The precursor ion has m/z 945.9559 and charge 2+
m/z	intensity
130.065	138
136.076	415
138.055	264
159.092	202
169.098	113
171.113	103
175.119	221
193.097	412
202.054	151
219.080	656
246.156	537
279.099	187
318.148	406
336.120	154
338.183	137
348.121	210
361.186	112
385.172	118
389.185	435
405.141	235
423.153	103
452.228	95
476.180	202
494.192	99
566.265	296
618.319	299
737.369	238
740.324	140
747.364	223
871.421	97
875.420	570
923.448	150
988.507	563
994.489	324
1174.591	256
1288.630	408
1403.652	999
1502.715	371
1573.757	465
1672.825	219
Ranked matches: {"AM[+15.9949]VAVDNWLQESGLDAR": "50%", "AM[+15.9949]VAVDNWLQESGIDAR": "50%"}
Peak identities for the leading candidate: 1403.652 y12; 219.080 b2; 875.420 y8; 988.507 y9; 246.156 y2; 1573.757 y14; 389.185 b4; 1288.630 y11; 318.148 b3; 1502.715 y13; 618.319 y6; 1174.591 y10; 747.364 y7; 175.119 y1; 1672.825 y15; 159.092 imm. W; 361.186 y3; 171.113 internal VA

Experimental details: This one is from Pseudomonas aeruginosa BWHPSA046. The sample: strain: PAO1; material: total cell lysate; extract: streptavidin enrichment of desthiobiotin-clicked proteins. The digest was prepared with trypsin. The mass spectrometer was Q Exactive Plus. Processing: isotope clusters collapsed and converted to charge 1; other peaks left as measured.